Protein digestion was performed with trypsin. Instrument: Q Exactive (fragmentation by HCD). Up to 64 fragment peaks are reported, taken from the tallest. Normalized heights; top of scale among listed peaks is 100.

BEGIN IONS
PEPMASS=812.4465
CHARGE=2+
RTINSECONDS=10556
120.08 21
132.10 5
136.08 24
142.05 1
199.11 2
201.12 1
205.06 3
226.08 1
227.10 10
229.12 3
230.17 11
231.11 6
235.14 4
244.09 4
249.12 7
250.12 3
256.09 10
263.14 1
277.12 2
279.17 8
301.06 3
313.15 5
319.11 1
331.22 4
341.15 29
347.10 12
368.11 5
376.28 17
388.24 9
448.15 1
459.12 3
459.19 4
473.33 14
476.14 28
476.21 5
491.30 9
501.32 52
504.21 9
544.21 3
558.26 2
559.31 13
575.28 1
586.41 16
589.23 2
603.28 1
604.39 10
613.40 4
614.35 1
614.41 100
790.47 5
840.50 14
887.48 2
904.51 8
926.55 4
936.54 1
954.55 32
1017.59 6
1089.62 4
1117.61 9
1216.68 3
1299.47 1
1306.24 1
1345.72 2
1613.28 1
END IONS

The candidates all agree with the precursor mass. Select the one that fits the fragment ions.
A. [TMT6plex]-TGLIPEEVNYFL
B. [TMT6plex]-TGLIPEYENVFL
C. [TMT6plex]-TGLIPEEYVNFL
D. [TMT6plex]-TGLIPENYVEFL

Result: D, [TMT6plex]-TGLIPENYVEFL. b and y ion matches: 8 for A, 8 for B, 8 for C and 11 for D.

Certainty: 99%
Peak annotations: b4 = 614.41 | b3 = 501.32 | b7 = 954.55 | internal PEN = 341.15 | immonium Y = 136.08 | immonium F = 120.08 | a4 = 586.41 | b6 = 840.50 | a3 = 473.33 | intact tag = 230.17 | internal PE = 227.10 | internal PENY = 504.21 | b8 = 1117.61 | b2 = 388.24 | y2 = 279.17 | internal EF-CO = 249.12 | y1 = 132.10 | a8 = 1089.62 | internal EN = 244.09 | a7 = 926.55 | internal YV-CO = 235.14 | b1 = 331.22 | internal VE = 229.12 | b9 = 1216.68 | internal PE-CO = 199.11 | internal EF = 277.12 | b10 = 1345.72 | internal VE-CO = 201.12 | internal EN-H2O = 226.08 | internal YV = 263.14 | internal PENYV = 603.28 | b7-H2O = 936.54